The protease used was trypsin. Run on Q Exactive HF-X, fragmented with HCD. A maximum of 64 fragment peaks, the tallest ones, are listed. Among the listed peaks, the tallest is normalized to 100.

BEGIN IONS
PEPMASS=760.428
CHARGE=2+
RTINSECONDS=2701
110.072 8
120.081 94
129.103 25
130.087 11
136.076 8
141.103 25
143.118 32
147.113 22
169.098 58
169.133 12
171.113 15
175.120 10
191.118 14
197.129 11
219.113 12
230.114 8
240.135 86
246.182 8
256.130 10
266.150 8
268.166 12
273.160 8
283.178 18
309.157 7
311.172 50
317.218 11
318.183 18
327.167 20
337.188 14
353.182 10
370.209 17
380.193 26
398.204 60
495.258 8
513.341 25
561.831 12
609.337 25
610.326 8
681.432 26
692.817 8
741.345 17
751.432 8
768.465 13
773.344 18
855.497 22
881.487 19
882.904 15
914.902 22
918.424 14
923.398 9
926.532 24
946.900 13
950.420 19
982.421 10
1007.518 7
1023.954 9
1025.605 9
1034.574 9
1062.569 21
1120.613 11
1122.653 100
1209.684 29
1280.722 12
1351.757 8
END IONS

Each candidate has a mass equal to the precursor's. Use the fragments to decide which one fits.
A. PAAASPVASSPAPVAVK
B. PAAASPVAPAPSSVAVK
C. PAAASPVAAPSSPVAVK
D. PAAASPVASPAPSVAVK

The answer is A. Matched ions (b and y): 20 for A, 16 for B, 18 for C and 17 for D.

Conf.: near certain, 99%
Assigned peaks:
  147.113 y1 +K
  246.182 y2 +V
  317.218 y3 +A
  513.341 y5 +PV
  681.432 y7 +PA
  768.465 y8 +S
  855.497 y9 +S
  926.532 y10 +A
  1025.605 y11 +V
  1122.653 y12 +P
  561.831 y12++
  1209.684 y13 +S
  1280.722 y14 +A
  1351.757 y15 +A
  169.098 b2 +PA
  240.135 b3 +A
  311.172 b4 +A
  398.204 b5 +S
  495.258 b6 +P
  1007.518 b12
  129.103 y1-H2O
  130.087 y1-NH3
  380.193 b5-H2O
  141.103 a2
  283.178 a4
  370.209 a5
  143.118 VA-CO internal
  169.133 PV-CO internal
  171.113 VA internal
  197.129 PV internal
  230.114 AAS internal
  256.130 ASP internal
  266.150 PAP internal
  268.166 PVA internal
  327.167 AASP internal
  353.182 SPAP internal